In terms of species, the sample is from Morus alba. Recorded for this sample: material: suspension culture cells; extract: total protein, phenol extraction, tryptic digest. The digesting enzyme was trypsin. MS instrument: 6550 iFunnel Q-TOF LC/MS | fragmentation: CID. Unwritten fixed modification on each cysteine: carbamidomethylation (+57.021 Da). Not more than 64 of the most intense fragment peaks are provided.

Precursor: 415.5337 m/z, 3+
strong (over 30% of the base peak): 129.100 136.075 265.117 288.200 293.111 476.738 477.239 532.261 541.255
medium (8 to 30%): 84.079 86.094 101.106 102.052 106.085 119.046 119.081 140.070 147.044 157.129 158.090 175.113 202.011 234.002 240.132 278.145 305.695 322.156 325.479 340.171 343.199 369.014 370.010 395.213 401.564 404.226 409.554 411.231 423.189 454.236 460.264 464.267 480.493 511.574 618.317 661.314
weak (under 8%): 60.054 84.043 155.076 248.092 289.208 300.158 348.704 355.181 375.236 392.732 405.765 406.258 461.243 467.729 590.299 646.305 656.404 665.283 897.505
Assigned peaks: y2 +LR = 288.200, y5 +EED = 661.314, y6^2 +K = 395.213, y7^2 +Y = 476.738, y8^2 +E = 541.255, b2 +YE = 293.111, y1-17 = 158.090, y5-18^2 = 322.156, y7-18^2 = 467.729, y8-18^2 = 532.261, a2 = 265.117, Imm-E-18 = 84.043, Imm-K-17 = 84.079, Imm-L/I = 86.094, Imm-K = 101.106, Imm-Y = 136.075, y7^2 iso1 = 477.239
Likeliest peptide: YEYKEEDLR (99%)
PTMs: none | Elemental formula: C55H81N13O20 | Calculated mass: 1243.5721 Da | Mass error: +5.8 ppm | Share of listed intensity explained: 52% | Bonds covered: 5 of 8 | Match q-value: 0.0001